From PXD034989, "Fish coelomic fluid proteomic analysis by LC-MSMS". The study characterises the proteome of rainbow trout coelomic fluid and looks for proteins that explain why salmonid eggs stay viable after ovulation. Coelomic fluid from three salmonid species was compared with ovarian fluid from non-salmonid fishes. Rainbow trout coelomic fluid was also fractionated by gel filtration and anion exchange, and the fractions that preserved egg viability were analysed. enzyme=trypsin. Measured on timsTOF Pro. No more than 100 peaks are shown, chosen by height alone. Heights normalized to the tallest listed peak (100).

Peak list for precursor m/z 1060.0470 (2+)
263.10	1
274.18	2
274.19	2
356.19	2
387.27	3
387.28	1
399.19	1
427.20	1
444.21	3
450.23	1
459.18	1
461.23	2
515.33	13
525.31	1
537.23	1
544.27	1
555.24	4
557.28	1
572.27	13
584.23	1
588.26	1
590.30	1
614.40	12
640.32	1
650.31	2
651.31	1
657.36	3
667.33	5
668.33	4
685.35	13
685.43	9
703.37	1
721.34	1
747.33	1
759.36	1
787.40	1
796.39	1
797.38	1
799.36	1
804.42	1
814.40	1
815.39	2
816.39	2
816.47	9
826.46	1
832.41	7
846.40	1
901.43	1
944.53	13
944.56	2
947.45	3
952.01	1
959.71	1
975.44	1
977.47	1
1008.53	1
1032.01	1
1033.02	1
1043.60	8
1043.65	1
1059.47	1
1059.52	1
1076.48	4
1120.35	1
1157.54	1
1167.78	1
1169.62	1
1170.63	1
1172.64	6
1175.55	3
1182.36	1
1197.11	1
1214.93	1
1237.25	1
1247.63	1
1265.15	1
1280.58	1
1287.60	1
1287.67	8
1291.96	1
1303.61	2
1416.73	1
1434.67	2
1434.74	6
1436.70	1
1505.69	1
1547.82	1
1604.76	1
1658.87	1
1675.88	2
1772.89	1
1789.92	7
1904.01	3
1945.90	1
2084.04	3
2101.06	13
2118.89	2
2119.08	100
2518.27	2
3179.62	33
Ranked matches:
1. TDINQLFDEVQMAVQLVR (0.99)
Molecular formula: C92H151N25O30S
Neutral mass: 2118.079 Da
Residues the ladder does not order: T1-D2, V17-R18
Labelled peaks: 274.18 -> y_2 | 356.19 -> internal INQ | 387.27 -> y_3 | 444.21 -> b_4 | 515.33 -> y_4 | 544.27 -> a_5 | 555.24 -> b_5-NH3 | 572.27 -> b_5 | 614.40 -> y_5 | 657.36 -> a_6 | 685.35 -> b_6 | 685.43 -> y_6 | 804.42 -> a_7 | 815.39 -> b_7-NH3 | 816.39 -> b_7-NH3 iso1 | 816.47 -> y_7 | 832.41 -> b_7 | 944.53 -> y_8 | 947.45 -> b_8 | 952.01 -> y_16²⁺ | 1043.60 -> y_9 | 1076.48 -> b_9 | 1157.54 -> b_10-H2O | 1172.64 -> y_10 | 1175.55 -> b_10 | 1287.67 -> y_11 | 1303.61 -> b_11 | 1416.73 -> y_12-H2O | 1434.74 -> y_12 | 1505.69 -> b_13 | 1547.82 -> y_13 | 1604.76 -> b_14 | 1675.88 -> y_14 | 1772.89 -> y_15-NH3 | 1789.92 -> y_15 | 2119.08 -> prec